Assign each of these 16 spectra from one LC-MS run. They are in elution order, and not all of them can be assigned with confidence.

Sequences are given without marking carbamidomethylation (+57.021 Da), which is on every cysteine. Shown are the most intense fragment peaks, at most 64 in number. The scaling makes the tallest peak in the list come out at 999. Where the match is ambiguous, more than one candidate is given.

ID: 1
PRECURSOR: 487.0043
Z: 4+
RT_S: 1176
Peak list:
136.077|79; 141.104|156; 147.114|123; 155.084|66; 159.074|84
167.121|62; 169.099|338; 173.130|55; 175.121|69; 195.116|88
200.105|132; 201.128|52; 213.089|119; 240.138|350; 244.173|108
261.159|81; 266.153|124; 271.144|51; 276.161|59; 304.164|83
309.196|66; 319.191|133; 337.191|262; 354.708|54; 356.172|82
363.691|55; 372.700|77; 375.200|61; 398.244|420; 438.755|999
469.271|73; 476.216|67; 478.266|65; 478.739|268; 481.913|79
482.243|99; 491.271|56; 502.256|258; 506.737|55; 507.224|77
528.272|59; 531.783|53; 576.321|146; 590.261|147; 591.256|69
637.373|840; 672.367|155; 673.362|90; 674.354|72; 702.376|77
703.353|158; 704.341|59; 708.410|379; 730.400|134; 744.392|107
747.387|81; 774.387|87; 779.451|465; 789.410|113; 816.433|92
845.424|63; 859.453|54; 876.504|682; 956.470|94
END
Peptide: HVHPTTAPDVTSSLPEEK (confidence 90%)
Mods: none
Elemental formula: C84H133N23O30
Monoisotopic mass: 1943.9589 Da
Bonds covered: 8 of 17
Precursor neutral mass: 1943.988 Da
Order not fixed by the main ion series: H1-A7, P8-D9, S13-L14, P15-E16
Matched peaks: y1 147.114, y2 276.161, b7-H2O++ 363.691, b7++ 372.700, b9++ 478.739, b14+++ 481.913, y4 502.256, b10++ 528.272, y6 702.376, b7 744.392, y7 789.410, b9 956.470

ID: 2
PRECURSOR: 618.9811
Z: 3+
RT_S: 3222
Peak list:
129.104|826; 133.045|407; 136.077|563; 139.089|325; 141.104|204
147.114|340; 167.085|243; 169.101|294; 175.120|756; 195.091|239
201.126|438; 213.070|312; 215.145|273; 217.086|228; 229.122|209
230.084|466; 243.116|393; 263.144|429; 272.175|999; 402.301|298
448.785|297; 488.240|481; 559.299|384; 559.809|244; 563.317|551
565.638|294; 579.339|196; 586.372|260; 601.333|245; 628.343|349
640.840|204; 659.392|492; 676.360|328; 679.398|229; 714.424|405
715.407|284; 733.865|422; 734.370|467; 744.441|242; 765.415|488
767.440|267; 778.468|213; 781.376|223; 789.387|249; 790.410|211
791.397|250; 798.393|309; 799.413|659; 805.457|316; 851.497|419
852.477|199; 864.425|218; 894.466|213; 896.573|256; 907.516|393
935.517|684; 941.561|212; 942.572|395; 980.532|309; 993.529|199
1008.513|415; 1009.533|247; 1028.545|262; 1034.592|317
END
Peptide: CPPAYTMVGLHNLEPR (confidence 90%)
Mods: only the fixed ones
Elemental formula: C81H127N23O23S2
Monoisotopic mass: 1853.8917 Da
Bonds covered: 8 of 15
Precursor neutral mass: 1853.921 Da
Order not fixed by the main ion series: P3-M7, G9-L10, N12-E14
Matched peaks: a1 133.045, Y immonium 136.077, y1 175.120, y2 272.175, y15+++ 565.638, y5 628.343, y6 765.415, y14-H2O++ 790.410, y14++ 799.413, y8 935.517, y9 1034.592

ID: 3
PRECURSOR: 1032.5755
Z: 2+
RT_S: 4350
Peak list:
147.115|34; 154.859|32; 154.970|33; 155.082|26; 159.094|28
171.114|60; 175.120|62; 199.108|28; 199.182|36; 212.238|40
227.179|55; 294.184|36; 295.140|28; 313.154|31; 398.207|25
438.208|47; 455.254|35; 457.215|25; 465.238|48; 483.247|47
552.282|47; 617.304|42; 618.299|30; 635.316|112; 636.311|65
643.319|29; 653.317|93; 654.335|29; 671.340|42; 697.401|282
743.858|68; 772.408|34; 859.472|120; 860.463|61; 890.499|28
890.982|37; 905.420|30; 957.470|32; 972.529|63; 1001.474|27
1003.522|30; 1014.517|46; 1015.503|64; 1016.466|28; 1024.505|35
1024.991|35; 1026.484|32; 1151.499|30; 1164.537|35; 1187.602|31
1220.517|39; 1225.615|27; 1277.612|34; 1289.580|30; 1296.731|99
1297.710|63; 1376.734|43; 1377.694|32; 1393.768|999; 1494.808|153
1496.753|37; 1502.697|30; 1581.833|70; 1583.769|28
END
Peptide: GLGGPTSTPPNLISQEQLVR (confidence 90%)
Mods: none
Elemental formula: C89H150N26O30
Monoisotopic mass: 2063.1011 Da
Bonds covered: 9 of 19
Precursor neutral mass: 2063.136 Da
Order not fixed by the main ion series: G1-L2, P5-T6, P10-L12, S14-V19
Matched peaks: internal GP 155.082, b2 171.114, y1 175.120, internal PT 199.108, internal LI-CO 199.182, internal LI 227.179, internal GGPT 313.154, b6-H2O 465.238, b6 483.247, b7-H2O 552.282, b8-H2O 653.317, b8 671.340, y12++ 697.401, y7 859.472, y16++ 890.499, y8 972.529, y11 1296.731, y12-NH3 1376.734, y12 1393.768, y13 1494.808, y14 1581.833

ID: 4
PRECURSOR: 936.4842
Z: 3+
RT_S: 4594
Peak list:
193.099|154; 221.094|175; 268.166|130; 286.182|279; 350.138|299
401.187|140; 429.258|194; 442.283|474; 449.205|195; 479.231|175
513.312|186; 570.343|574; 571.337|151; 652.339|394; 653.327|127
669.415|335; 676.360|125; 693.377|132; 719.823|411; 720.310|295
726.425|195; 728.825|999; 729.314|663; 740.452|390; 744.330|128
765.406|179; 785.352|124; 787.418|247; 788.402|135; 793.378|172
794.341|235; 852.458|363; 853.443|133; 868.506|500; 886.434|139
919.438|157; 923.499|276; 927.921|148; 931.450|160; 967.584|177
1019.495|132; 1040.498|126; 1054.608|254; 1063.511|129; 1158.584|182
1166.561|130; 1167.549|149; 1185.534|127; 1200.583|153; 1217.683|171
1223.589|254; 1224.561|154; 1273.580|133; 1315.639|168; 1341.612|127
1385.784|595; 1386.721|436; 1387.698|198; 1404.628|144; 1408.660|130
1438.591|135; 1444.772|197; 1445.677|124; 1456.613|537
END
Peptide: ALGEAASFSNASSASAPAYSVQAVGAPGLR (confidence 90%)
Mods: none
Elemental formula: C121H191N35O42
Monoisotopic mass: 2806.3886 Da
Bonds covered: 11 of 29
Precursor neutral mass: 2806.431 Da
Order not fixed by the main ion series: A1-A11, S12-A16, P17-A18, P27-R30
Matched peaks: y4 442.283, y5 513.312, y6 570.343, y7 669.415, y14++ 693.377, y8 740.452, y9 868.506, y10 967.584, b11 1019.495, y11 1054.608, y12 1217.683, y14 1385.784

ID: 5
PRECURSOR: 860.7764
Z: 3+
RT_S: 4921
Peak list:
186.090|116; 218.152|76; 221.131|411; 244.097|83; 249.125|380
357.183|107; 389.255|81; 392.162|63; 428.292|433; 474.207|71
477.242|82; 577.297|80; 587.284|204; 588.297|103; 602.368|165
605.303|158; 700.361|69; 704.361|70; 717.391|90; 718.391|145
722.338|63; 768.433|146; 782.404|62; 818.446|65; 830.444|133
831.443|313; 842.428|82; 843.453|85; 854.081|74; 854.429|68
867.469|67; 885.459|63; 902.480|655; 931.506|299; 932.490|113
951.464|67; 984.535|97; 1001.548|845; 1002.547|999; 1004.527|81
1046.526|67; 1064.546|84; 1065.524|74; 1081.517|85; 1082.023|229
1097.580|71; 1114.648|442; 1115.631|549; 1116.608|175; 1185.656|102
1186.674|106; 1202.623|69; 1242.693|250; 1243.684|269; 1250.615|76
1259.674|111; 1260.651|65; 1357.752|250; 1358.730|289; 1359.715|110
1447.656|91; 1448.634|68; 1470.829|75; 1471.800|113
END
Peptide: GQAGGGGPGTGPGLGEAGSLATCELPLAK (confidence 90%)
Mods: only the fixed ones
Elemental formula: C108H178N32O39S
Monoisotopic mass: 2579.2650 Da
Bonds covered: 9 of 28
Precursor neutral mass: 2579.307 Da
Order not fixed by the main ion series: G1-Q2, A3-E16, G18-S19, C23-L25, P26-L27, A28-K29
Matched peaks: b2 186.090, y2 218.152, internal GLGE 357.183, y4 428.292, b10-H2O 722.338, y7 830.444, y8 931.506, y9-H2O 984.535, y9 1002.547, b14-H2O 1046.526, y10 1115.631, y11-NH3 1185.656, b16 1250.615, y12 1259.674, b19-H2O 1447.656, b19-NH3 1448.634

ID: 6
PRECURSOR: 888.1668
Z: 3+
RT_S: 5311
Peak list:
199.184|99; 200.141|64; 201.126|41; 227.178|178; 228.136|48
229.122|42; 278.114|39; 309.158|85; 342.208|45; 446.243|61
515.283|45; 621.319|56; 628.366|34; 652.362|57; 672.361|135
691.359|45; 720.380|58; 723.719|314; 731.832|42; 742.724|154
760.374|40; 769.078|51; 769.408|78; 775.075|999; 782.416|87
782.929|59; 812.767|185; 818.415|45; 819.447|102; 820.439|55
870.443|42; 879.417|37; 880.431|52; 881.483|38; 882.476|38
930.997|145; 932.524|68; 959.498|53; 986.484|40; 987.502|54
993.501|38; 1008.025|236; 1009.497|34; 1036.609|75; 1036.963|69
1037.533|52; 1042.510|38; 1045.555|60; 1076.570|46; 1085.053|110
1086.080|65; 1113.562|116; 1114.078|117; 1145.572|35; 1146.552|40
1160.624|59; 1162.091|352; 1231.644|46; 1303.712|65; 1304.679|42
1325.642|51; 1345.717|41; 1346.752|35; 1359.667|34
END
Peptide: ILLPGPGPGPAEPVASGPRPWAEQLR (confidence 90%)
Mods: none
Elemental formula: C122H192N34O33
Monoisotopic mass: 2661.4391 Da
Bonds covered: 9 of 25
Precursor neutral mass: 2661.479 Da
Order not fixed by the main ion series: P6-G7, A11-E12, P13-R26
Matched peaks: a2 199.184, b2 227.178, y14++ 782.416, y24+++ 812.767, y16++ 882.476, y17++ 930.997, y18++ 959.498, y19++ 1008.025, y21-NH3++ 1076.570, y21++ 1085.053, y22++ 1113.562, y23++ 1162.091

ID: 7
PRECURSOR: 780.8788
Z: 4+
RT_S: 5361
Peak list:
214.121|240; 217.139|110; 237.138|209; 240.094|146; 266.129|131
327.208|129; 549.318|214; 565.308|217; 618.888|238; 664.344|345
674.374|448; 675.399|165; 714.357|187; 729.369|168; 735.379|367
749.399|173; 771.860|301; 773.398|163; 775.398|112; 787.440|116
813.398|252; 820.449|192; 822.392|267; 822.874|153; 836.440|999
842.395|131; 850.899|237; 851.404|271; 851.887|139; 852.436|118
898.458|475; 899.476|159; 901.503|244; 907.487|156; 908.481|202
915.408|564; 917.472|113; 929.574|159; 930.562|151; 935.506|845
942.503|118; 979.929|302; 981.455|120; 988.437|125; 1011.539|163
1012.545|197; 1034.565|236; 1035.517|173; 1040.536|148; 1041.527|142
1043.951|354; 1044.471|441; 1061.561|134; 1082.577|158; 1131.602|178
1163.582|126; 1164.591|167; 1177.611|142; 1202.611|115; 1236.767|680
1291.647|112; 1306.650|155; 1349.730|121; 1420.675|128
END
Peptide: HVCLGFVHNFSEDTGEEQVVTADFINR (confidence 90%)
Mods: only the fixed ones
Elemental formula: C136H202N38O45S
Monoisotopic mass: 3119.4407 Da
Bonds covered: 13 of 26
Precursor neutral mass: 3119.486 Da
Order not fixed by the main ion series: H1-V2, C3-F6, H8-D13, T14-G15, F24-R27
Matched peaks: b2 237.138, y4 549.318, y5 664.344, b6 714.357, y6 735.379, b13++ 771.860, b7 813.398, y7 836.440, b15++ 850.899, b15++ isotope 851.404, b16++ 915.408, y8-H2O 917.472, y8 935.506, b17++ 979.929, y9 1034.565, b18++ 1043.951, y11 1291.647

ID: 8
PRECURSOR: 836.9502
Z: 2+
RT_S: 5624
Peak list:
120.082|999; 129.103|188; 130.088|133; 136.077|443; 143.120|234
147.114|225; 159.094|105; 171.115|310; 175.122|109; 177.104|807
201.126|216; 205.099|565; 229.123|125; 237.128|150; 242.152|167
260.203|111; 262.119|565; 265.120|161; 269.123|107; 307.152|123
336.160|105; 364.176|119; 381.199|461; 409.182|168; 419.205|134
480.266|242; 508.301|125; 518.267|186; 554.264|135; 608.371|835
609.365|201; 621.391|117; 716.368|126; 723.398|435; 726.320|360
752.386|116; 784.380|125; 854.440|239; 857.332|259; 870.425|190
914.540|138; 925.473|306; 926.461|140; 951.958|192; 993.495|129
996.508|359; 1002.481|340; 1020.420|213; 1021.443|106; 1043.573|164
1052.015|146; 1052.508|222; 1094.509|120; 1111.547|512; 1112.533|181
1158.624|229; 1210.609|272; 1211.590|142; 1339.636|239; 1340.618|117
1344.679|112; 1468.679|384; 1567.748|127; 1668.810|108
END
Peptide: GLASWDEGHVLTFLK (confidence 99%)
Mods: none
Elemental formula: C78H117N19O22
Monoisotopic mass: 1671.8621 Da
Bonds covered: 8 of 14
Precursor neutral mass: 1671.886 Da
Order not fixed by the main ion series: G1-L2, G8-V10, L11-L14
Matched peaks: F immonium 120.082, y1-H2O 129.103, y1-NH3 130.088, a2 143.120, y1 147.114, W immonium 159.094, b2 171.115, b3 242.152, y5 621.391, y12++ 716.368, y8 914.540, y9 1043.573, y10 1158.624, y11 1344.679

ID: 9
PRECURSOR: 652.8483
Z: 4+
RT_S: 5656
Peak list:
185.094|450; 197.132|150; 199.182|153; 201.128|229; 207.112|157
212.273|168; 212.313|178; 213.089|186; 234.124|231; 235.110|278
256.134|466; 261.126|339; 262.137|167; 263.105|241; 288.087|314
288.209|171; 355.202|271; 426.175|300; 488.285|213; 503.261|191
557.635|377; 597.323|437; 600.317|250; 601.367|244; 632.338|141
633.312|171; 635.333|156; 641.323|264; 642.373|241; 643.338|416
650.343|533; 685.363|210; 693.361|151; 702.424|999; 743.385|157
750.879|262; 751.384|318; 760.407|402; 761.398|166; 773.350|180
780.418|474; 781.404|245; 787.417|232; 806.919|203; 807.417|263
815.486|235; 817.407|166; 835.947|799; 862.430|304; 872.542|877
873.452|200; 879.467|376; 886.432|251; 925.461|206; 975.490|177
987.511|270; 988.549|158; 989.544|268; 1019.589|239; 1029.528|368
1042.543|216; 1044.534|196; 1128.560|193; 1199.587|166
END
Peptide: (ac)-AAAVLSGPSAGSAAGVPGGTGGLSAVSSGPR (confidence 60%)
Precursor neutral mass: 2607.364 Da
Matched peaks: b2 185.094, b3 256.134, b4 355.202, y5 503.261, y15++ 650.343, y8-NH3 743.385, y8 760.407, y13-NH3 1128.560

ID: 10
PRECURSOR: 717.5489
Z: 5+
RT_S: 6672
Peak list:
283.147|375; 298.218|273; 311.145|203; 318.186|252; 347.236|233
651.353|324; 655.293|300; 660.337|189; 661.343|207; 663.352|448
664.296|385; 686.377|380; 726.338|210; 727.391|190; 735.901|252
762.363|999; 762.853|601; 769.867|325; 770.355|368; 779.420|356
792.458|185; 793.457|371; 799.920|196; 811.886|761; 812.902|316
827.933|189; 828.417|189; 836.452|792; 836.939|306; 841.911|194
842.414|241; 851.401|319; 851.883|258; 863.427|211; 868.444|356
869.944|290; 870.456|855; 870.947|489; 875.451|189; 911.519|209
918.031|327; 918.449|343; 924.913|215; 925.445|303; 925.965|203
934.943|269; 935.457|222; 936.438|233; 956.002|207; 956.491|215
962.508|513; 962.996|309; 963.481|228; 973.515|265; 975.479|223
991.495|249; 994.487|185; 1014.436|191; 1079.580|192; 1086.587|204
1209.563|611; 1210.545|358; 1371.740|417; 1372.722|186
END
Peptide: GDHRYPSSNPESPVVIFYSEIGSEEFSNFHR (confidence 60%)
Precursor neutral mass: 3582.708 Da
Matched peaks: b12-H2O++ 655.293, y5 660.337, b12++ 664.296, b6 726.338, b14++ 762.363, y13++ 769.867, b15++ 811.886, b16++ 868.444, y15++ 924.913, y7 936.438, b9 1014.436

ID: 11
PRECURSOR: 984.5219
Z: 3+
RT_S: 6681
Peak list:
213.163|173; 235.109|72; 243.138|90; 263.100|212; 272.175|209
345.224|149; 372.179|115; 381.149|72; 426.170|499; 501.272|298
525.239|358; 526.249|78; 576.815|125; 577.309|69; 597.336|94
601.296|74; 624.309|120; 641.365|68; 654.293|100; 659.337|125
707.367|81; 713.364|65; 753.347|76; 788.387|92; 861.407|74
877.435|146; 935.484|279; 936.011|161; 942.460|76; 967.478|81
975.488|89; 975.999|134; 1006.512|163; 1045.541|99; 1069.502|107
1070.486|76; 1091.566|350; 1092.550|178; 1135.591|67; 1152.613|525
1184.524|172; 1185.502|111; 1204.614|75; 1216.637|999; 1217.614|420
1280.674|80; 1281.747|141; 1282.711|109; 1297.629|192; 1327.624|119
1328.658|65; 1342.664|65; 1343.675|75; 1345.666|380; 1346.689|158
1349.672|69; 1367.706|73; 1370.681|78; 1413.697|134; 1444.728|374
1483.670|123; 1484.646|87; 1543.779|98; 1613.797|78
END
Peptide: LVMGGPQQLYHLDAYIPLQINSHESK (confidence 60%)
Precursor neutral mass: 2950.544 Da
Matched peaks: b2 213.163, y10++ 576.815, y8 942.460, y10-NH3 1135.591, y10 1152.613, b22-H2O++ 1217.614

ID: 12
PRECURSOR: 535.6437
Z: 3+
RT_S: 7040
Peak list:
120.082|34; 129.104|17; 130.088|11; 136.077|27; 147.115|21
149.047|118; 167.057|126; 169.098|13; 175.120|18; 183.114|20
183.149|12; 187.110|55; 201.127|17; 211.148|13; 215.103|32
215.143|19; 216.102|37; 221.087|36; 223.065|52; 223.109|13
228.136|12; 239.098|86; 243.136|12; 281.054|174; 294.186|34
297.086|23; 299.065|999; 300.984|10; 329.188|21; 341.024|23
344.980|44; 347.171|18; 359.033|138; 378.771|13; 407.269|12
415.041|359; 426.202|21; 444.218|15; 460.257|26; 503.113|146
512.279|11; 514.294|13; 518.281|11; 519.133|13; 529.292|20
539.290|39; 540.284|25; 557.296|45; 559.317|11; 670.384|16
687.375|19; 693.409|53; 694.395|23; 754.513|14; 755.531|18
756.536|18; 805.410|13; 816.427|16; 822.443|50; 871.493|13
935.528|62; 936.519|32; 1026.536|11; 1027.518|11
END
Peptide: INTDLLPTSYQLVK (confidence 90%)
Mods: none
Elemental formula: C73H121N17O23
Monoisotopic mass: 1603.8821 Da
Bonds covered: 6 of 13
Precursor neutral mass: 1603.909 Da
Order not fixed by the main ion series: I1-N2, P7-V13
Matched peaks: y1-H2O 129.104, y1-NH3 130.088, Y immonium 136.077, y1 147.115, b2 228.136, b3 329.188, b4-H2O 426.202, b4 444.218, b5-H2O 539.290, b5 557.296, b6 670.384, y8 935.528

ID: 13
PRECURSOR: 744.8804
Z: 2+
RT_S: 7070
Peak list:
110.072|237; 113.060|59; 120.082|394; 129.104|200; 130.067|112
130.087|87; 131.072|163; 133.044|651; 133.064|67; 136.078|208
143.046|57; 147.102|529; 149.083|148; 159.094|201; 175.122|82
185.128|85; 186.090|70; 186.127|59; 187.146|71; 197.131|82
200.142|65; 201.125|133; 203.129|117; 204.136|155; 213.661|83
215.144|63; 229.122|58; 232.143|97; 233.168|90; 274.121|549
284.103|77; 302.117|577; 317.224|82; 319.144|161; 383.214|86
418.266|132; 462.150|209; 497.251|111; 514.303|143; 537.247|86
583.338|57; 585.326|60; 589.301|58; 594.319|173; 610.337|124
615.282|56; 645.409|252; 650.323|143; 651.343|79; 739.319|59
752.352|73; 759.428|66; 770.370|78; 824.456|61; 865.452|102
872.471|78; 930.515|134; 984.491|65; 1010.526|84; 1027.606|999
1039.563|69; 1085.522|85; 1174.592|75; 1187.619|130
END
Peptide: DWCPWVNITLGK (confidence 90%)
Mods: only the fixed ones
Elemental formula: C69H101N17O18S
Monoisotopic mass: 1487.7231 Da
Bonds covered: 6 of 11
Precursor neutral mass: 1487.746 Da
Order not fixed by the main ion series: D1-W2, P4-V6, N7-I8, G11-K12
Matched peaks: y1-H2O 129.104, y1-NH3 130.087, C(cam) immonium 133.044, W immonium 159.094, y2-H2O 186.127, y2 204.136, a2 274.121, b2-H2O 284.103, b2 302.117, y3 317.224, y4 418.266, b3 462.150, y9++ 514.303, y10-H2O++ 585.326, y10++ 594.319, internal PWVNI 610.337, y6 645.409, y9 1027.606, y10 1187.619

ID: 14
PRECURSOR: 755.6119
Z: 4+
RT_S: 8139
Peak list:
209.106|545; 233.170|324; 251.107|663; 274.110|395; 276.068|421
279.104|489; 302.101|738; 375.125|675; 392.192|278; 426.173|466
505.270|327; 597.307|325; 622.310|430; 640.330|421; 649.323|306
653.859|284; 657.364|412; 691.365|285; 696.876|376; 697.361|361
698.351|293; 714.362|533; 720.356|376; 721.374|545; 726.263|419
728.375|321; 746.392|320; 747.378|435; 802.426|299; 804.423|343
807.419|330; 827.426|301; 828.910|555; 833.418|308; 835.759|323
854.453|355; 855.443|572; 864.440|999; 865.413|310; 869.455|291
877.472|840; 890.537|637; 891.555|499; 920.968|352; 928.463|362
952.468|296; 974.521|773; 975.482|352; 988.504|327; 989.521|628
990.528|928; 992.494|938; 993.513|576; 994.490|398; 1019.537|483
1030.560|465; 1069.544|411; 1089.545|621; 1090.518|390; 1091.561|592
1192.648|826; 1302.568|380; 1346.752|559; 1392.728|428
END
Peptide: CDVMYGIEDTQDTVSLTVDGVVFHYR (confidence 90%)
Mods: only the fixed ones
Elemental formula: C131H199N33O45S2
Monoisotopic mass: 3018.3739 Da
Bonds covered: 10 of 25
Precursor neutral mass: 3018.418 Da
Order not fixed by the main ion series: C1-D2, V3-G6, I7-Q11, D12-T13, S15-T17, G20-V21, F23-R26
Matched peaks: b2 276.068, y4 622.310, y12++ 696.876, y5 721.374, b6 726.263, y13++ 746.392, y15++ 854.453, y7 877.472, y8-NH3 975.482, y8 992.494, y9 1091.561, y12 1392.728

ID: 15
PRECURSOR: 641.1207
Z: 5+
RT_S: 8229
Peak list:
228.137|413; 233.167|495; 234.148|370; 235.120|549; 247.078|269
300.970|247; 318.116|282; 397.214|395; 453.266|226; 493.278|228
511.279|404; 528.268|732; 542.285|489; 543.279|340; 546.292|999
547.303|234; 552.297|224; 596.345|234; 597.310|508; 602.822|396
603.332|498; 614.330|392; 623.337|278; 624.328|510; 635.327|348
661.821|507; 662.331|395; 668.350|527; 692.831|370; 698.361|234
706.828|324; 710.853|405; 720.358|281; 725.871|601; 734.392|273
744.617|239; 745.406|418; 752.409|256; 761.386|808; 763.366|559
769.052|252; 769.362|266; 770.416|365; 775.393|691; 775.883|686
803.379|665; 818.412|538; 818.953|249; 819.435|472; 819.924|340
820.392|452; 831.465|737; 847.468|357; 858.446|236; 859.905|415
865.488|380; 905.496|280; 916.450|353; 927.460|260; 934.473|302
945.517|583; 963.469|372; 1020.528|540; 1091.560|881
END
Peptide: NIPHAFITHFNQEMADMIADSLKDDLSK (confidence 90%)
Mods: none
Elemental formula: C140H217N37O45S2
Monoisotopic mass: 3200.5271 Da
Bonds covered: 12 of 27
Precursor neutral mass: 3200.567 Da
Order not fixed by the main ion series: N1-I2, P3-I7, T8-Q12, S21-L26, S27-K28
Matched peaks: b2 228.137, y2 234.148, internal MAD 318.116, b7++ 397.214, y10++ 546.292, y11++ 602.822, b6-H2O 662.331, y12++ 668.350, b12++ 710.853, y13++ 725.871, y14++ 761.386, b13++ 775.393, y8 905.496, y9 1020.528, y10 1091.560

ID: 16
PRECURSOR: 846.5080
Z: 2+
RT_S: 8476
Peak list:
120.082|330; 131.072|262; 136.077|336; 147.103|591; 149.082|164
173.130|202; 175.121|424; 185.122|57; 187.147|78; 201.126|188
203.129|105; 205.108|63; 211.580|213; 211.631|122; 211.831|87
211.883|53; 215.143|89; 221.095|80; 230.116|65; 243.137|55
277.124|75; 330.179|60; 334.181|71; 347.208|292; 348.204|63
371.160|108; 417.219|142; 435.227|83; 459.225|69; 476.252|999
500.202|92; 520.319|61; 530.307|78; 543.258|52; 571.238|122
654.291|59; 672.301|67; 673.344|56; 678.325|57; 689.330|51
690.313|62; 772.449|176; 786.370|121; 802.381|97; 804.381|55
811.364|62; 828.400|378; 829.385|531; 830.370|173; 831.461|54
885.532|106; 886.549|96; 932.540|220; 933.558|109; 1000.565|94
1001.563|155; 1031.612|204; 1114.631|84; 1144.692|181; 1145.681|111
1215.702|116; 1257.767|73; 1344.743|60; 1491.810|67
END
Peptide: YGLTLLVTTDLELIK (confidence 90%)
Mods: none
Elemental formula: C79H134N16O24
Monoisotopic mass: 1690.9757 Da
Bonds covered: 6 of 14
Precursor neutral mass: 1691.001 Da
Order not fixed by the main ion series: Y1-G2, T8-K15
Matched peaks: Y immonium 136.077, b2 221.095, b3 334.181, b4-H2O 417.219, b4 435.227, b5-H2O 530.307, y8 932.540, y9 1031.612, y10 1144.692, y11 1257.767

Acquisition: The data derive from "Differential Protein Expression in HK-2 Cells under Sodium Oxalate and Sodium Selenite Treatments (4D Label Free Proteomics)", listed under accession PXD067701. organism=Homo sapiens. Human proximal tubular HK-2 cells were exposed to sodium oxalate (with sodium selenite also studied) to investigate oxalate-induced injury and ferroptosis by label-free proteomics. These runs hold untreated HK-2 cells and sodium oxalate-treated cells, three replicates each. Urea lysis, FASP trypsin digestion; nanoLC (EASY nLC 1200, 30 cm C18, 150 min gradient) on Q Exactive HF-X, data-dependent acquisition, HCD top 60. The sample: strain: HK-2; material: cells. The sample was digested using trypsin. Fragmentation method: HCD.